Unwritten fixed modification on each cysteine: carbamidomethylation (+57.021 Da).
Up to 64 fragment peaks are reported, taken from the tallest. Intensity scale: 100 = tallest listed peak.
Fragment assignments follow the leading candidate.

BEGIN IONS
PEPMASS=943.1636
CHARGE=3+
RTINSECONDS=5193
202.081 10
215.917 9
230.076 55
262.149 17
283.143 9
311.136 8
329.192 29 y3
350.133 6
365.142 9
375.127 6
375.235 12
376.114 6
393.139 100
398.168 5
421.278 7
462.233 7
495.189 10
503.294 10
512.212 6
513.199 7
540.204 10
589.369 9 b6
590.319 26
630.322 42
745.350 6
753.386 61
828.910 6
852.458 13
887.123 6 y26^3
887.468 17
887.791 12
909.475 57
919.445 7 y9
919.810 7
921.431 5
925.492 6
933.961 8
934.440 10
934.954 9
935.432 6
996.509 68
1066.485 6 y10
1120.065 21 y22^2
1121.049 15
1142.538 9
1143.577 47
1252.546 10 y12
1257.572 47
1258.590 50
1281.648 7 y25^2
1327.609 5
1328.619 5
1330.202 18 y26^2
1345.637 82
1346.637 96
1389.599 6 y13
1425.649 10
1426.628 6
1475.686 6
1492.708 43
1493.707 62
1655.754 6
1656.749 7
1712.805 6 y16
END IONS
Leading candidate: APPPLLPVAASTPILHGEFGSYPAN[+0.9840]GPR (prob. 50%) / something unlisted (prob. 50%)
Observed mass: 2826.469 Da

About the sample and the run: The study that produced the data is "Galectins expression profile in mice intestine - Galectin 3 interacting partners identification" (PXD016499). Sample: Mus musculus. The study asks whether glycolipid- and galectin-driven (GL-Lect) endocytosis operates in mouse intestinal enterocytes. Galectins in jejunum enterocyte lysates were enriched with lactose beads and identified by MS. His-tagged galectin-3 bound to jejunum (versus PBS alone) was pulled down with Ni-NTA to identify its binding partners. Proteins were digested with trypsin. Which fragmentation method? HCD.